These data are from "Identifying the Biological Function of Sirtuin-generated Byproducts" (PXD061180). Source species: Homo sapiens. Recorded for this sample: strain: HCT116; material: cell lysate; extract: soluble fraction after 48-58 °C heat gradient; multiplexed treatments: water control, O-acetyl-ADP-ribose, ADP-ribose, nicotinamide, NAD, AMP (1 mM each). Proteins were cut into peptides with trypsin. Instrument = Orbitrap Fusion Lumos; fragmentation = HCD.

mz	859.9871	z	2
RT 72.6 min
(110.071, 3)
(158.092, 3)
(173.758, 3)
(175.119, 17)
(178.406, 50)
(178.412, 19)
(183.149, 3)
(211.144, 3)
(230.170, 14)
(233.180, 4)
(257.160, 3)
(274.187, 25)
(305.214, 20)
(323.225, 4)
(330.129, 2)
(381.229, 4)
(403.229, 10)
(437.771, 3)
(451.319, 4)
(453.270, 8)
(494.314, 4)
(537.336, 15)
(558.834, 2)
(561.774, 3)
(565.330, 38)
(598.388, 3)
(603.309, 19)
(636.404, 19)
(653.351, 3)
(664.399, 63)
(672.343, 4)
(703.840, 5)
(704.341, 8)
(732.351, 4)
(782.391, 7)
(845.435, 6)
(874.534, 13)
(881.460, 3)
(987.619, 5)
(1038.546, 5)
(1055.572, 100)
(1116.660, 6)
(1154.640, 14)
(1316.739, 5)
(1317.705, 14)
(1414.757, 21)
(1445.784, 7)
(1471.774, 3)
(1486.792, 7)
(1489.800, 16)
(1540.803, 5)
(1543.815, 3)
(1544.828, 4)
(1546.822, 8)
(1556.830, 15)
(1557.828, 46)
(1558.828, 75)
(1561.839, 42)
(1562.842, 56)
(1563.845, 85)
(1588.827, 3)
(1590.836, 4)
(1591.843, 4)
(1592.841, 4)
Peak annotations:
175.12 → y1+
274.19 → y2+
403.23 → y3+
603.31 → y5+
732.35 → y6+
845.44 → y7+
1055.57 → y9+
1154.64 → y10+
1317.71 → y11+
565.33 → b2+
664.40 → b3+
874.53 → b5+
987.62 → b6+
1116.66 → b7+
1316.74 → b9+
1445.78 → b10+
158.09 → y1-NH3+
257.16 → y2-NH3+
1038.55 → y9-NH3+
537.34 → a2+
636.40 → a3+
183.15 → internal-PL-CO
211.14 → internal-PL
330.13 → internal-EAE
453.27 → internal-PLLE
653.35 → internal-PLLEAE
305.21 → cleaved tag
Suggested sequence: [TMTpro]-PYVPLLEAEEVR (99%)
Chemical formula: C73[13C]7H128N16[15N]2O23; Mass error: +1.2 ppm; Bond coverage: 9 of 11; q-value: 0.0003; Precursor neutral mass: 1717.960 Da; Order not shown by the fragments: P4-L5, A8-E9